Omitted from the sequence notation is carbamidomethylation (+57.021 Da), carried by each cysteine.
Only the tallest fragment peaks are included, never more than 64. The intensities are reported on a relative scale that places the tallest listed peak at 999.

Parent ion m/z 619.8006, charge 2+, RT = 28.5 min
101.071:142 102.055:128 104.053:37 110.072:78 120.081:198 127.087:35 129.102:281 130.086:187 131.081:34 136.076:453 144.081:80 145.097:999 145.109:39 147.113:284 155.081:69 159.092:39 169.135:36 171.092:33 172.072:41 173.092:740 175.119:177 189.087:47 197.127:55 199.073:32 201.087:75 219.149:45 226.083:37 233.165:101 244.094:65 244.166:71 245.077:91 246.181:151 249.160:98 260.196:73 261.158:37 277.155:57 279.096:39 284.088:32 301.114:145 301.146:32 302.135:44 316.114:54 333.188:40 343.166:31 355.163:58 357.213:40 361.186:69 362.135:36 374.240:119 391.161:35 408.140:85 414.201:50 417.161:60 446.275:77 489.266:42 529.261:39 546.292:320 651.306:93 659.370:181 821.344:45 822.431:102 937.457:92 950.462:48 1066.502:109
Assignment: TAEDYLGNEVK (confidence 0.80); TAEDYIGNEVK (confidence 0.15)
Mass alone cannot separate the I and L versions.
Identified fragments (best match): 102.055 [imm. E]; 129.102 [y(1)-H2O]; 130.086 [y(1)-NH3]; 136.076 [imm. Y]; 145.097 [a(2)]; 147.113 [y(1)]; 155.081 [b(2)-H2O]; 172.072 [internal-GN]; 173.092 [b(2)]; 201.087 [internal-AE]; 226.083 [internal-NE-H2O]; 244.094 [internal-NE]; 245.077 [internal-ED]; 246.181 [y(2)]; 249.160 [internal-YL-CO]; 277.155 [internal-YL]; 279.096 [internal-DY]; 301.114 [internal-GNE]; 302.135 [b(3)]; 316.114 [internal-AED]; 357.213 [y(3)-H2O]; 408.140 [internal-EDY]; 414.201 [internal-LGNE]; 417.161 [b(4)]; 489.266 [y(4)]; 529.261 [y(5)-NH3]; 546.292 [y(5)]; 659.370 [y(6)]; 822.431 [y(7)]; 937.457 [y(8)]; 1066.502 [y(9)]

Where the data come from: The enzyme used for digestion was trypsin. Instrument used: Q Exactive Plus. Fragmentation used: HCD.